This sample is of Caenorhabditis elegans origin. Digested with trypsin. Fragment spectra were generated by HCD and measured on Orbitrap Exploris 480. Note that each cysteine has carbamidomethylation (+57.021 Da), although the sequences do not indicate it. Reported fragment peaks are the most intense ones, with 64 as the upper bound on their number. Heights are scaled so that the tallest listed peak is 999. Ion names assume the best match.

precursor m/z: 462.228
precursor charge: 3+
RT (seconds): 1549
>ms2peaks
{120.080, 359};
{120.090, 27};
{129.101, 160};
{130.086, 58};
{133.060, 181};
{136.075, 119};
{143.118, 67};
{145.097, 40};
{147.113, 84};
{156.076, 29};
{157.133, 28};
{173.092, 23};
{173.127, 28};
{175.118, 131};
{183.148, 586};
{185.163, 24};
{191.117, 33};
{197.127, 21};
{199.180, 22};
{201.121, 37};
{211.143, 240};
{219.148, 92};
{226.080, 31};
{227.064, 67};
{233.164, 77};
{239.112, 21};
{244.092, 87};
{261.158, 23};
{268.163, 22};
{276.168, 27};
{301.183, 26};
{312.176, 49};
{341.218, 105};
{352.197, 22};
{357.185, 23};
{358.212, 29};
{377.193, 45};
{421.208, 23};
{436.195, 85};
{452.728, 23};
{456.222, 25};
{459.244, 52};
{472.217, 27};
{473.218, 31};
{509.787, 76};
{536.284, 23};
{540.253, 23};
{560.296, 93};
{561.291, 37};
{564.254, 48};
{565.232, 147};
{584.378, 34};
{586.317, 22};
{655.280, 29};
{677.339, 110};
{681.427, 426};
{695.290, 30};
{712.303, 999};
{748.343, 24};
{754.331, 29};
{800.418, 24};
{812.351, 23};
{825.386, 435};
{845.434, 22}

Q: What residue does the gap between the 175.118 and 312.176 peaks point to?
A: That is a gap of 137.058, so it matches histidine (H) (residue mass 137.059).

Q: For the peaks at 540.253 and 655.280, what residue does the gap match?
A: A residue mass of 115.027, that of asparagine (N) with deamidation, matches the observed gap of 115.027.

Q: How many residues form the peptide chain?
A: A total of 11 residues.

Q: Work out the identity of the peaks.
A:
m/z 175.118: y1 +R
m/z 312.176: y2 +H
m/z 459.244: y3 +F
m/z 560.296: y4 +T
m/z 377.193: b3 +RGY
m/z 540.253: b4 +Y
m/z 655.280: b5 +N(+0.98)
m/z 712.303: b6 +G
m/z 825.386: b7 +L
m/z 357.185: y6-NH3 2+
m/z 456.222: precursor-H2O 3+
m/z 120.080: imm. F
m/z 136.075: imm. Y

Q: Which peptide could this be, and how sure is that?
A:
#1 RGYYN(+0.98)GLTFHR [probable]